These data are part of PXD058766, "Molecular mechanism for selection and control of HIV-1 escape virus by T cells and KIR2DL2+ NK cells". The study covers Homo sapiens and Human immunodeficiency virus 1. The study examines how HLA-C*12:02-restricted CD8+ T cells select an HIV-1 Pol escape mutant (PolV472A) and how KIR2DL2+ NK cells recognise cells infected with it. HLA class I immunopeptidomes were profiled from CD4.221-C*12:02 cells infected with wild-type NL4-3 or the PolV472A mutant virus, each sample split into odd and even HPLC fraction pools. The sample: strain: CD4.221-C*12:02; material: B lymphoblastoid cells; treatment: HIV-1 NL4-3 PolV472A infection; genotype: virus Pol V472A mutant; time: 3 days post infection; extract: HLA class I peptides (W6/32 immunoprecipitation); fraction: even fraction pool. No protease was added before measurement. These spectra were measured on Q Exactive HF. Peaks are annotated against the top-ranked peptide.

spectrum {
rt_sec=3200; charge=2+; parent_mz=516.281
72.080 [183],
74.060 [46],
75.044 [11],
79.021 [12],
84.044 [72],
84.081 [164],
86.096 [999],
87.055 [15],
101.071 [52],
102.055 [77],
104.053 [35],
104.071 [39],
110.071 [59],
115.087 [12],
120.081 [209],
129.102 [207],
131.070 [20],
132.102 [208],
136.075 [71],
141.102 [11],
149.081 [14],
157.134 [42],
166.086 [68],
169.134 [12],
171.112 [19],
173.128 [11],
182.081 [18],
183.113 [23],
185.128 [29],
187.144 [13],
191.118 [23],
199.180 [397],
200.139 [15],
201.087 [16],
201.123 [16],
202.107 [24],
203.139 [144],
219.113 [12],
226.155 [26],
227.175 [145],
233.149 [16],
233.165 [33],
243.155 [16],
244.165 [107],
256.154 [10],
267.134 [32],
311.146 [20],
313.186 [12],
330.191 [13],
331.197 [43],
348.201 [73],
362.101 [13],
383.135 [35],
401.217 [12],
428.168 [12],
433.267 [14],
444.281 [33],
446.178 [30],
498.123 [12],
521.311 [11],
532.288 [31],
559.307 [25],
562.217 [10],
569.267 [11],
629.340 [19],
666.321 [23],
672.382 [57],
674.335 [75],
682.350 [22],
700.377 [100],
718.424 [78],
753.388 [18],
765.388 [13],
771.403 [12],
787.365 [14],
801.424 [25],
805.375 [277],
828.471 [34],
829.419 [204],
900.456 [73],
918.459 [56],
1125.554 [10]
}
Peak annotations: 132.102: y1, 203.139: y2, 771.403: y7, 532.288: b4, 629.340: b5, 700.377: b6, 829.419: b7, 900.456: b8, 185.128: y2-H2O, 753.388: y7-H2O, 233.165: a2, 672.382: a6, 801.424: a7, 84.044: immonium E-H2O, 86.096: immonium L/I, 102.055: immonium E, 120.081: immonium F
Proposed peptide: FLRDPAEAL, confident, 98%
Modifications: none
Elemental formula: C47H74N12O14
Calculated monoisotopic mass: 1030.5447 Da
Backbone bonds with an ion: 6 of 8
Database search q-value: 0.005
Source protein: Phenylalanine--tRNA ligase alpha subunit (FARSA, Q9Y285)
Organism: Homo sapiens
Residues whose order the peaks leave open: F1-L2, R3-D4
Looks chimeric with: ILMDDLSPK, charge 2, m/z 516.28; its peaks: 227.175: b2, 244.165: y2, 331.197: y3, 444.281: y4, 559.307: y5, 674.335: y6, 805.375: y7, 918.459: y8